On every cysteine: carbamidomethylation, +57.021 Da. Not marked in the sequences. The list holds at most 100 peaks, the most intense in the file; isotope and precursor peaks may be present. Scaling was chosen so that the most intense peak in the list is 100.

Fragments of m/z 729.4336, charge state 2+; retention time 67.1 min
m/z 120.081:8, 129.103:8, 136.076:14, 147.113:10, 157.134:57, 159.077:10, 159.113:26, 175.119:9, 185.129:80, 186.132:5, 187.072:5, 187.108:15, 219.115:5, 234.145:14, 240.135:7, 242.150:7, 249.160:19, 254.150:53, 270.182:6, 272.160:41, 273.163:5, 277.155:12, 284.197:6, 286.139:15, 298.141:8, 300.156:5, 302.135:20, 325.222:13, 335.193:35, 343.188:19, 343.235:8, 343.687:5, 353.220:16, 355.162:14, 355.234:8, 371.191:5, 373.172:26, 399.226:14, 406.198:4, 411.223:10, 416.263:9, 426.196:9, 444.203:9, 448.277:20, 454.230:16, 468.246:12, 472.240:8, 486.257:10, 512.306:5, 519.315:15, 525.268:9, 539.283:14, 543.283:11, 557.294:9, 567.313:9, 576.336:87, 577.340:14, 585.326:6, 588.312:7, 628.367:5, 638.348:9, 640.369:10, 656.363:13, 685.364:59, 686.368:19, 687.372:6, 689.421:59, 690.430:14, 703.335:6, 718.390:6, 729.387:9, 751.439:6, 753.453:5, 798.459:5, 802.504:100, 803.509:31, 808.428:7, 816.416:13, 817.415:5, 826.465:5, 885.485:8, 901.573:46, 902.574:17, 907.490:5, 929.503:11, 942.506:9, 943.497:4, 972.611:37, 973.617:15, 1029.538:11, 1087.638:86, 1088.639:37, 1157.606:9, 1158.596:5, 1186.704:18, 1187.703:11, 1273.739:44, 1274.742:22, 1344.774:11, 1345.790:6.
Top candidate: IASVDAVLLGAITSK
How sure: 99%
Modified residues: none | Chemical formula: C65H116N16O21 | Calculated monoisotopic mass: 1456.8501 Da | Error: +1.7 ppm | Cleavages seen: 14 of 14 | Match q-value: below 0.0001 | Species: Photorhabdus laumondii | Observed mass: 1456.853 Da | Order not shown by the fragments: none
Fragment annotation: 129.103 [y1-H2O] | 147.113 [y1] | 157.134 [a2] | 159.077 [internal AS] | 159.113 [internal SV-CO] | 185.129 [b2] | 186.132 [b2 isotope] | 187.072 [internal DA] | 187.108 [internal SV] | 234.145 [y2] | 242.150 [internal LGA] | 254.150 [b3-H2O] | 272.160 [b3] | 273.163 [b3 isotope] | 284.197 [internal AVL] | 286.139 [internal VDA] | 302.135 [internal SVD] | 335.193 [y3] | 353.220 [b4-H2O] | 355.234 [internal LLGA] | 373.172 [internal ASVD] | 399.226 [internal DAVL] | 448.277 [y4] | 468.246 [b5-H2O] | 486.257 [b5] | 519.315 [y5] | 539.283 [b6-H2O] | 557.294 [b6] | 576.336 [y6] | 577.340 [y6 isotope] | 628.367 [y13-H2O^2] | 638.348 [b7-H2O] | 656.363 [b7] | 689.421 [y7] | 690.430 [y7 isotope] | 751.439 [b8-H2O] | 802.504 [y8] | 803.509 [y8 isotope] | 901.573 [y9] | 902.574 [y9 isotope] | 972.611 [y10] | 973.617 [y10 isotope] | 1087.638 [y11] | 1088.639 [y11 isotope] | 1186.704 [y12] | 1187.703 [y12 isotope] | 1273.739 [y13] | 1274.742 [y13 isotope] | 1344.774 [y14] | 1345.790 [y14 isotope]
Probable second peptide in the scan: YLEPEAIIVGASGSLPGDLQR, 3+, precursor 729.06. Ions: 175.119 [y1] | 277.155 [b2] | 406.198 [b3] | 416.263 [y3] | 588.312 [y5] | 685.364 [y6] | 703.335 [b6] | 798.459 [y7] | 816.416 [b7] | 885.485 [y8] | 929.503 [b8] | 942.506 [y9] | 1029.538 [y10] | 1157.606 [y12]

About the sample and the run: Species of origin: Photorhabdus laumondii. Protease: trypsin. Instrument of acquisition: Q Exactive.